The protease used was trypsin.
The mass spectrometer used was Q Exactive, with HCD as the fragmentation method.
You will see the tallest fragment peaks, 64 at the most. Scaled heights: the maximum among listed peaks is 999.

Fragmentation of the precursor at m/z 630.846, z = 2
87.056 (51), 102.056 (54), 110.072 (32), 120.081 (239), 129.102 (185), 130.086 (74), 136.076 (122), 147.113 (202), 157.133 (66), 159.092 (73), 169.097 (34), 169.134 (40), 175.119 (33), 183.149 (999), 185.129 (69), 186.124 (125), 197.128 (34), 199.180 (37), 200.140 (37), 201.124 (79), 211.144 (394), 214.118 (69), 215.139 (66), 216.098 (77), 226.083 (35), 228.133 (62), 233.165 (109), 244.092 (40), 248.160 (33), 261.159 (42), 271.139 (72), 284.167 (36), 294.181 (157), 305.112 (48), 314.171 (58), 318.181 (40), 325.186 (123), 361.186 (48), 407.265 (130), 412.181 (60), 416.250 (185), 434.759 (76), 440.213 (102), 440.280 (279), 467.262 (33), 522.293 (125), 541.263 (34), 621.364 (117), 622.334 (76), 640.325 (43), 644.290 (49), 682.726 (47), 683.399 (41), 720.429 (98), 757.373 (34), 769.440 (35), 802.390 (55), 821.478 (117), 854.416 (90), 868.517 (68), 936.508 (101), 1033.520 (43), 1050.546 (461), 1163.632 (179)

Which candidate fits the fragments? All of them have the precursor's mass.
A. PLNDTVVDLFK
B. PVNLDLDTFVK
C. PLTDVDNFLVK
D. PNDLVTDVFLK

PLNDTVVDLFK, candidate A.

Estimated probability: 0.99
Identified fragments:
m/z 147.11: y1
m/z 294.18: y2
m/z 407.27: y3
m/z 522.29: y4
m/z 621.36: y5
m/z 720.43: y6
m/z 821.48: y7
m/z 936.51: y8
m/z 1050.55: y9
m/z 1163.63: y10
m/z 211.14: b2
m/z 325.19: b3
m/z 440.21: b4
m/z 541.26: b5
m/z 640.33: b6
m/z 129.10: y1-H2O
m/z 130.09: y1-NH3
m/z 1033.52: y9-NH3
m/z 183.15: a2
m/z 622.33: p-NH3++
m/z 200.14: internal-LN-CO
m/z 201.12: internal-TV
m/z 228.13: internal-LN
m/z 233.17: internal-LF-CO
m/z 261.16: internal-LF
m/z 314.17: internal-VVD
m/z 87.06: imm(N)
m/z 120.08: imm(F)